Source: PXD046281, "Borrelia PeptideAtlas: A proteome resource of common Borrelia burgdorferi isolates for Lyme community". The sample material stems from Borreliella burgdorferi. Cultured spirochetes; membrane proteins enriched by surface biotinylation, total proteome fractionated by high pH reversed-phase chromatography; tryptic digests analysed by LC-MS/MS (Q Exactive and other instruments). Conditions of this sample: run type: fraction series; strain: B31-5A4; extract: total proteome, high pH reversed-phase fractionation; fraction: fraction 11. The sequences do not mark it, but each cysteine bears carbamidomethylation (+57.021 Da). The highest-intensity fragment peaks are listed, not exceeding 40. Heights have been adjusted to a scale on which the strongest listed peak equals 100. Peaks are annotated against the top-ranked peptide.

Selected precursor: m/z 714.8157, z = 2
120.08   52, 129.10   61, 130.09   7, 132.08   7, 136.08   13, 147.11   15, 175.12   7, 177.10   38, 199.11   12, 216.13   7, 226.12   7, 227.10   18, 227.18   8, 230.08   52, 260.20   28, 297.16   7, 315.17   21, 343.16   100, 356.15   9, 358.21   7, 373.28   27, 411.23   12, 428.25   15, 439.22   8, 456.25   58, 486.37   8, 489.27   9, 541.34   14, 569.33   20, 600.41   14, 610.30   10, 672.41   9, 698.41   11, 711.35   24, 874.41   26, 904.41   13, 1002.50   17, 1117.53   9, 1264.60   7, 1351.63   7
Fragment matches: 129.10 y1-H2O, 130.09 y1-NH3, 147.11 y1, 230.08 b2, 315.17 a3, 343.16 b3, 428.25 a4, 439.22 b4-NH3, 456.25 b4, 541.34 a5, 569.33 b5
Possible sequences:
#1 DNLILWNS(ph)NMK via the M+1 peak [moderate]
#2 DNLILWN(deam)S(ph)NMK [very low]
Measured neutral mass: 1427.617 Da (M+1 peak)